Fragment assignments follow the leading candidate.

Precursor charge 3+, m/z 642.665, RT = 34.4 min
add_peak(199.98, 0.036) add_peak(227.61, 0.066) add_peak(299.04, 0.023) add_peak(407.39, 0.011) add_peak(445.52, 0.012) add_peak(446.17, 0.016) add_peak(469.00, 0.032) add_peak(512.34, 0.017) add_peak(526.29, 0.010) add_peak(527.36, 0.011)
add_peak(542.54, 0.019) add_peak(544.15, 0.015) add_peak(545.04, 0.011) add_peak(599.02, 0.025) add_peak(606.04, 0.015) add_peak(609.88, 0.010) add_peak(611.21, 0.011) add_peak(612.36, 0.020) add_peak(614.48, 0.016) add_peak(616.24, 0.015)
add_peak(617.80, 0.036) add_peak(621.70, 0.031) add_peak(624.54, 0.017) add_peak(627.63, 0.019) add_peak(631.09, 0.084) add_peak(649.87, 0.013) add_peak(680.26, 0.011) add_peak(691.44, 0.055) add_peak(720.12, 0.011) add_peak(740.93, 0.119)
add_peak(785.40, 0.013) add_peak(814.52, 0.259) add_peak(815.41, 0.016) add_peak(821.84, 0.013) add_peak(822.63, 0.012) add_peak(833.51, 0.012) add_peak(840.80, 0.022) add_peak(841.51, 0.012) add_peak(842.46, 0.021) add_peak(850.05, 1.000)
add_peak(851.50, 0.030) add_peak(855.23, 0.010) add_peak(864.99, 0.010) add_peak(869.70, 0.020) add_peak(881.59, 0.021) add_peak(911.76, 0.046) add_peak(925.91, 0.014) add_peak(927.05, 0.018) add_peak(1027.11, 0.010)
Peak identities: 850.05: y16++; 814.52: y15++; 740.93: y14++; 691.44: y13++; 469.00: y8++; 299.04: b3
Sequence: NIAFVSASLSNPIN(deam)GQHR
Assignment confidence: possible, 45%
Lower-ranked matches: NIAFVSASLSN(deam)PINGQHR (unlikely, 20%); NIAFVSASLSNPINGQ(deam)HR (unlikely, 5%)
Precursor neutral mass: 1924.973 Da

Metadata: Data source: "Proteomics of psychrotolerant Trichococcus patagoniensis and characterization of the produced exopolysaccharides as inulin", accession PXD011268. The sample was sourced from Trichococcus patagoniensis. Recorded for this sample: strain: DSM 18806T; material: cells; treatment: growth at 30 °C; extract: French press lysate, in-gel tryptic digest; fraction: gel slice c. Proteins were cut into peptides with trypsin. Instrument: LTQ Orbitrap (fragmentation by CID). MS2 resolution: low (0.5 m/z tolerance).